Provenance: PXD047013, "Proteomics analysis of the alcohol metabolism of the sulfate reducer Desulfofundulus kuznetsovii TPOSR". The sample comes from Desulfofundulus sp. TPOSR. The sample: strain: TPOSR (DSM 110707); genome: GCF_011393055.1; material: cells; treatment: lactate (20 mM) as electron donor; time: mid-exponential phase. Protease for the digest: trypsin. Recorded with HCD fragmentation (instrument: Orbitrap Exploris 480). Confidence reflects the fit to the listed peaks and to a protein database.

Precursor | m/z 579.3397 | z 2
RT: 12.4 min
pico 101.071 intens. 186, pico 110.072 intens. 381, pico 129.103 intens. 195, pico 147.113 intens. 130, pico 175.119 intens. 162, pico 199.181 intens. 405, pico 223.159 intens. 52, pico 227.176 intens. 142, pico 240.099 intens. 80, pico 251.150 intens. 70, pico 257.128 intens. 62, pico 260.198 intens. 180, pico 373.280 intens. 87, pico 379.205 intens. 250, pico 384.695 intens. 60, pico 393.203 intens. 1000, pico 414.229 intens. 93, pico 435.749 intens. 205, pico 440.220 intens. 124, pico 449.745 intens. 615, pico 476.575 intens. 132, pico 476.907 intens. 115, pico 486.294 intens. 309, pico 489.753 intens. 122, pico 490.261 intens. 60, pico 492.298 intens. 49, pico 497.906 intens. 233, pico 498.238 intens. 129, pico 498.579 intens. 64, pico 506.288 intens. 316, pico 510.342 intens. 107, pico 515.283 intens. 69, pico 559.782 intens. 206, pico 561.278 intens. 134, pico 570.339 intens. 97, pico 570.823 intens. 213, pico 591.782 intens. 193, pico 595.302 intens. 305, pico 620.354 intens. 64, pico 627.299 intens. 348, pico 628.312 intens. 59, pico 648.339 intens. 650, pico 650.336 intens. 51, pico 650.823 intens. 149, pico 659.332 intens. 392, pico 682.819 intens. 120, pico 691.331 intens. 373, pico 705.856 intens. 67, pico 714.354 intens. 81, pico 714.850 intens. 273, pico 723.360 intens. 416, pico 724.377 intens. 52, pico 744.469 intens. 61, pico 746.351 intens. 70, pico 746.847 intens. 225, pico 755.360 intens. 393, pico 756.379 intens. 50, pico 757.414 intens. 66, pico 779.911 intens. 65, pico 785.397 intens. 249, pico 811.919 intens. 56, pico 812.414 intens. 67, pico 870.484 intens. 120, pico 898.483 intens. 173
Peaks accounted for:
imm(H)	110.07
y1-18	129.10
y1	147.11
y2	260.20
y3	373.28
b6^2	393.20
b3	414.23
b7^2	449.75
b8^2	506.29
y4	510.34
prec-18^2	570.34
prec-17^2	570.82
b5	648.34
b6	785.40
a7	870.48
b7	898.48
First choice: RAWPHHILK
Confidence: confident
Explained intensity: 38%
Cleavages seen: 5 of 8
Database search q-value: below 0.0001